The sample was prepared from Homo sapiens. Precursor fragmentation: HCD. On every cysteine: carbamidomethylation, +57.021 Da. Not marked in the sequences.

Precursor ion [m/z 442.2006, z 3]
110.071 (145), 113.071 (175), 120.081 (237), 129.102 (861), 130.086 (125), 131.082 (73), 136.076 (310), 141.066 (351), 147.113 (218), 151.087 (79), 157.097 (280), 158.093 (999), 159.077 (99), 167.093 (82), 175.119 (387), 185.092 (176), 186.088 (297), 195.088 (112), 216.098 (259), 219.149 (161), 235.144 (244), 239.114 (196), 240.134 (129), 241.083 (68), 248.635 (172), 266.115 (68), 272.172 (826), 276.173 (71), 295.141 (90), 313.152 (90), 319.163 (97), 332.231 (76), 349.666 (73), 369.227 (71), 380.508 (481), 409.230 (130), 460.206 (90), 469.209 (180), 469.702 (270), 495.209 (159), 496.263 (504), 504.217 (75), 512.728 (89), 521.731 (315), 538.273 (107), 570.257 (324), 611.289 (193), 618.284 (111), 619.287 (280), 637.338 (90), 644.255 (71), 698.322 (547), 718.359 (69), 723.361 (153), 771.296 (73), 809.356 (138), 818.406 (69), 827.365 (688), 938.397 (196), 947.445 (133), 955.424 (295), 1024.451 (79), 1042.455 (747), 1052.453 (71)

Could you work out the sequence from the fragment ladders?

For precursor m/z 442.2006 and charge 3+: neutral mass 1323.580 Da.

y ladder from the C-terminus, baseline water + proton = 19.018:
y1 175.119: +156.101 = R
y2 272.172: +97.053 = P
y3 409.230: +137.058 = H
y4 496.263: +87.033 = S
y5 611.289: +115.026 = D
y6 698.322: +87.033 = S
y7 827.365: +129.043 = E
y8 955.424: +128.059 = Q
y9 1042.455: +87.031 = S
Step from the final y ion to the whole peptide (MH+): 282.13 = a gap, not read here

From these steps alone: <gap 282.13>SQESDSHPR.

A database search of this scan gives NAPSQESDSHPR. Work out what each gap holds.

NAP weighs 282.133, for the gap of 282.13.
Calculated mass 1323.580 Da; observed 1323.580 Da.

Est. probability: 99%
Explained peaks:
175.12 → y(1)
272.17 → y(2)
409.23 → y(3)
496.26 → y(4)
248.64 → y(4)++
611.29 → y(5)
698.32 → y(6)
349.67 → y(6)++
827.37 → y(7)
955.42 → y(8)
1042.46 → y(9)
521.73 → y(9)++
570.26 → y(10)++
380.51 → y(10)+++
186.09 → b(2)
809.36 → y(7)-H2O
938.40 → y(8)-NH3
469.21 → y(8)-H2O++
469.70 → y(8)-NH3++
1024.45 → y(9)-H2O
512.73 → y(9)-H2O++
266.12 → b(3)-NH3
158.09 → a(2)
157.10 → int(PS-CO)
185.09 → int(PS)
216.10 → int(SQ)
295.14 → int(PSQ-H2O)
313.15 → int(PSQ)
644.26 → int(PSQESD)
110.07 → immonium H